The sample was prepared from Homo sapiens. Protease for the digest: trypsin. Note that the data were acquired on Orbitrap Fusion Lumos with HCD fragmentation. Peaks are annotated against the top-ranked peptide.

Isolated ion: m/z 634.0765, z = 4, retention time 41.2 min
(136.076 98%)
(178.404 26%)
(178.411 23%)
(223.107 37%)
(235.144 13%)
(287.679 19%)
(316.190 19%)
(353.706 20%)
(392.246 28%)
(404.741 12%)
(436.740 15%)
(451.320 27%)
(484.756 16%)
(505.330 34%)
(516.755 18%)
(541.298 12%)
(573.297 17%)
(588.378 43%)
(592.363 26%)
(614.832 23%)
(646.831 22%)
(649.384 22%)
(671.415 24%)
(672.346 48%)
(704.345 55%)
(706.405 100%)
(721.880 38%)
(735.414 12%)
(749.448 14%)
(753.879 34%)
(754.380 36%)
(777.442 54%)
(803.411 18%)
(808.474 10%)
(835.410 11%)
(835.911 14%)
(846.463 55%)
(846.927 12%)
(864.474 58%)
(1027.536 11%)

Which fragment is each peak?
imm(Y) 136.08
b(1) 392.25
y(4)-CH4SO²⁺ 404.74
y(4)²⁺ 436.74
y(1) 451.32
y(5)-CH4SO²⁺ 484.76
b(2) 505.33
y(5)²⁺ 516.76
y(6)-CH4SO²⁺ 541.30
y(6)²⁺ 573.30
y(2) 588.38
b(3) 592.36
y(7)-CH4SO²⁺ 614.83
y(7)²⁺ 646.83
b(4) 649.38
y(3)-CH4SO 671.42
y(8)-CH4SO²⁺ 672.35
y(8)²⁺ 704.35
b(5) 706.41
y(9)-CH4SO²⁺ 721.88
y(3) 735.41
a(6) 749.45
y(9)²⁺ 753.88
y(9)²⁺ isotope 754.38
b(6) 777.44
y(10)-CH4SO²⁺ 803.41
y(4)-CH4SO 808.47
y(10)²⁺ 835.41
y(10)²⁺ isotope 835.91
b(7)-H2O 846.46
b(7) 864.47
b(8) 1027.54

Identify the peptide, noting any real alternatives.
[TMTpro]-SLSGGASYVDFLC[Carbamidomethyl]HM[Oxidation]HK[TMTpro]
Match confidence: confident

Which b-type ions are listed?
b1, b2, b3, b4, b5, b6, b7 and b8.

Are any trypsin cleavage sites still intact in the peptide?
No, none.